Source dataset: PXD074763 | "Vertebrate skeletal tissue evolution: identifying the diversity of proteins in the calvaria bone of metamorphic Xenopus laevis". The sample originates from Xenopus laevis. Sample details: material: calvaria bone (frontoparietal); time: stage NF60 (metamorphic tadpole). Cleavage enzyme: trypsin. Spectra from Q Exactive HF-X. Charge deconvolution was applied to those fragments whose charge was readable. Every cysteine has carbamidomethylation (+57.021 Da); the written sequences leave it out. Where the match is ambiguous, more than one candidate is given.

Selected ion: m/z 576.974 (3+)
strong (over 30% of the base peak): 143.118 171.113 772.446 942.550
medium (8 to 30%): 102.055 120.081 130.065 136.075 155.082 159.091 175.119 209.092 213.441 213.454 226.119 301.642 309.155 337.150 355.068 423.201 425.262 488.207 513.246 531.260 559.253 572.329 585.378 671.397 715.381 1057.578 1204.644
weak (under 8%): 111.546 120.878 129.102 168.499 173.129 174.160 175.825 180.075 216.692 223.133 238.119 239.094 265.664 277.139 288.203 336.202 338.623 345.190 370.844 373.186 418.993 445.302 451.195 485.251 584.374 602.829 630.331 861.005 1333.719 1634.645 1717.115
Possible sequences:
1. GIEPGAFDGLTVFHIR (secure, 99%)
Calculated monoisotopic mass: 1727.8995 Da | Intensity explained: 58% | Cleavages seen: 11 of 15 | Precursor neutral mass: 1727.900 Da | Order not fixed by the main ion series: G1-I2, P4-A6, G9-L10
Peaks accounted for: 175.119 is y1, 288.203 is y2, 425.262 is y3, 572.329 is y4, 671.397 is y5, 336.202 is y5++, 772.446 is y6, 942.550 is y8, 1057.578 is y9, 1204.644 is y10, 602.829 is y10++, 715.381 is y13++, 171.113 is b2, 143.118 is a2, 155.082 is PG internal, 226.119 is PGA internal, 373.186 is PGAF internal, 485.251 is TVFH internal, 102.055 is immonium E, 120.081 is immonium F